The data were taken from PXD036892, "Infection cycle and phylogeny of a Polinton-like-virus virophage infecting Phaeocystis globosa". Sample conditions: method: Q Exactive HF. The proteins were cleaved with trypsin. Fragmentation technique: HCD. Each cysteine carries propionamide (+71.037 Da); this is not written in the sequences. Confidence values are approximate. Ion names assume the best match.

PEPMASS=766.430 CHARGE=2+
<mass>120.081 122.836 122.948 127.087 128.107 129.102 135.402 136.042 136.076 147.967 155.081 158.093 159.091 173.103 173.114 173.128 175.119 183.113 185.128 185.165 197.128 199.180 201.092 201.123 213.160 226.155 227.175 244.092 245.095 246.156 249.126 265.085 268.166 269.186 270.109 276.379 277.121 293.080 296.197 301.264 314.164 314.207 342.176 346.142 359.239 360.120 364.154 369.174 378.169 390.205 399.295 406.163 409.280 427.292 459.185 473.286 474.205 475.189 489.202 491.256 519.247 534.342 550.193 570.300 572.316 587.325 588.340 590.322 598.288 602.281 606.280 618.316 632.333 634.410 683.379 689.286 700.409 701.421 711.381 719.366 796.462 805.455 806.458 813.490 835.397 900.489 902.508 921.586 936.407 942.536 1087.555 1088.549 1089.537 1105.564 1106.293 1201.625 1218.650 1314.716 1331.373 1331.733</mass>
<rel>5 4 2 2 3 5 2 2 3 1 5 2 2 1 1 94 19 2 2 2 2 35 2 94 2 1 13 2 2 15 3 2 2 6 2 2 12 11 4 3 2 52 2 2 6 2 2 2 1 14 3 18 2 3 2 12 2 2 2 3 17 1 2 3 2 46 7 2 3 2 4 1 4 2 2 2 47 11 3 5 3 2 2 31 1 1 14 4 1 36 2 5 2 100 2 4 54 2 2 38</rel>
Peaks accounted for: 158.093 y1-NH3, 173.128 a2, 175.119 y1, 183.113 b2-H2O, 185.128 IA internal, 185.165 VL-CO internal, 199.180 LI-CO internal, 201.123 b2, 213.160 VL internal, 227.175 LI internal, 246.156 y2, 249.126 IM[Dioxidation]-CO internal, 265.085 M[Dioxidation]E-CO internal, 277.121 IM[Dioxidation] internal, 293.080 M[Dioxidation]E internal, 296.197 b3-H2O, 314.207 b3, 342.176 INN internal, 359.239 y3, 390.205 LIM[Dioxidation] internal, 399.295 a4, 406.163 IM[Dioxidation]E internal, 409.280 b4-H2O, 427.292 b4, 473.286 y4, 519.247 LIM[Dioxidation]E internal, 570.300 y5-NH3, 572.316 b5-H2O, 587.325 y5, 590.322 b5, 683.379 y6-NH3, 700.409 y6, 719.366 b6, 796.462 y7-NH3, 813.490 y7, 942.536 y8, 1087.555 y9-H2O, 1105.564 y9, 1201.625 y10-NH3, 1218.650 y10, 1314.716 y11-NH3, 1331.733 y11
Peptide: TVLIM[Dioxidation]ELINNIAR
Confidence: 0.90
PTMs: dioxidation on M5 | Molecular formula: C66H118N18O21S | Monoisotopic mass: 1530.8440 Da | Intensity explained: 83% | Bonds covered: 11 of 12 | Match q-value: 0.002 | Measured neutral mass: 1530.845 Da | Order not shown by the fragments: T1-V2